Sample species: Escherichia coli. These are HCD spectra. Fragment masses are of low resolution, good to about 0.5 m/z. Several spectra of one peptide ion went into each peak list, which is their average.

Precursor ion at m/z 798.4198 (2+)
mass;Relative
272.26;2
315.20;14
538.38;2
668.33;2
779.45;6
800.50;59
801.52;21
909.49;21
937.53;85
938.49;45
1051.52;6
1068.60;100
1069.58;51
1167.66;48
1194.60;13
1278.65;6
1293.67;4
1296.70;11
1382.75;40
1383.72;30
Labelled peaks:
  800.50 y8
  937.53 y9
  1068.60 y10
  1167.66 y11
  1382.75 y13
  909.49 b8
  1194.60 b11
  1293.67 b12
  1278.65 y12-NH3
  779.45 b7-NH3
  801.52 y8 isotope
  938.49 y9 isotope
  1069.58 y10 isotope
  1383.72 y13 isotope
Proposed peptide: NVSQVMHIIGDVAGR
Confidence: almost certain
Molecular formula: C67H114N22O21S; Calculated mass: 1594.8250 Da; Explained intensity: 94%; Bonds covered: 8 of 14; From protein: Ribose-phosphate pyrophosphokinase (prs, P0A717); Protein positions: 200-214; Residues whose order the peaks leave open: N1-V2, S3-Q4, I9-D11, A13-R15